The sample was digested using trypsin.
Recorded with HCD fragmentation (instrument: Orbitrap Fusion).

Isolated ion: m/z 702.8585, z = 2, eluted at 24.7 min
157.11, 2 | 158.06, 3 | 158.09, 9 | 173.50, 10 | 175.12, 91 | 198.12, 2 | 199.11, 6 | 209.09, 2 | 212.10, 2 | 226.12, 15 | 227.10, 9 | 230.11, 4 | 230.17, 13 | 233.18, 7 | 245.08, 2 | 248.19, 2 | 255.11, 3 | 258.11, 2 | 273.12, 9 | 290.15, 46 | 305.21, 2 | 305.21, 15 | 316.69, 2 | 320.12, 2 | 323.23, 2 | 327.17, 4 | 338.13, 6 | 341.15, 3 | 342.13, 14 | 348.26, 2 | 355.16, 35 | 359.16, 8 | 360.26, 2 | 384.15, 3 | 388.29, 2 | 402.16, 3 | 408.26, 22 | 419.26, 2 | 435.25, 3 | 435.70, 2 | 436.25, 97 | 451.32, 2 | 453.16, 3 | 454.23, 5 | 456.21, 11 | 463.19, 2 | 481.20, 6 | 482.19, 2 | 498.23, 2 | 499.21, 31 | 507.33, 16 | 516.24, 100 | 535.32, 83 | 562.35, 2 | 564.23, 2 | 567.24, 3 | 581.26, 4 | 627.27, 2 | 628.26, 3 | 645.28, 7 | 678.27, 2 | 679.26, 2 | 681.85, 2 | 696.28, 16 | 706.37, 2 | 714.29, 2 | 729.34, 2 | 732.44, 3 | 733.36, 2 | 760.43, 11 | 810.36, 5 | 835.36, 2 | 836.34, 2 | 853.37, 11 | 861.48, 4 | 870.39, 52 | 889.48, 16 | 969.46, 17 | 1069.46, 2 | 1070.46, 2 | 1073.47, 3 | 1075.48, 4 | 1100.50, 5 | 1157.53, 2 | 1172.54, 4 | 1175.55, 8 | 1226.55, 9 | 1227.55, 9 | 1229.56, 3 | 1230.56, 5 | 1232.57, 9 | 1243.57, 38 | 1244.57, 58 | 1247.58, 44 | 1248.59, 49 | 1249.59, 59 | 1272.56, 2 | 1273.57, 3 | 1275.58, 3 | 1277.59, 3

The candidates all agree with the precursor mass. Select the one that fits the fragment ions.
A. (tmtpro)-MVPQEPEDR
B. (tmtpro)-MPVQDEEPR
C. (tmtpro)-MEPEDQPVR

Choice A ((tmtpro)-MVPQEPEDR).

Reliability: secure, 99%
Annotated peaks: 175.12 is y(1); 290.15 is y(2); 516.24 is y(4); 645.28 is y(5); 870.39 is y(7); 435.70 is y(7) 2+; 969.46 is y(8); 436.25 is b(1); 535.32 is b(2); 760.43 is b(4); 889.48 is b(5); 157.11 is y(1)-H2O; 158.09 is y(1)-NH3; 273.12 is y(2)-NH3; 402.16 is y(3)-NH3; 498.23 is y(4)-H2O; 499.21 is y(4)-NH3; 627.27 is y(5)-H2O; 628.26 is y(5)-NH3; 853.37 is y(7)-NH3; 408.26 is a(1); 507.33 is a(2); 732.44 is a(4); 861.48 is a(5); 198.12 is int(PQ-CO); 199.11 is int(EP-CO); 209.09 is int(EP-H2O); 226.12 is int(PQ); 227.10 is int(EP); 230.11 is int(QE-CO); 245.08 is int(ED); 258.11 is int(QE); 342.13 is int(PED); 355.16 is int(PQE); 454.23 is int(VPQE); 581.26 is int(PQEPE); 696.28 is int(PQEPED); 305.21 is tag ion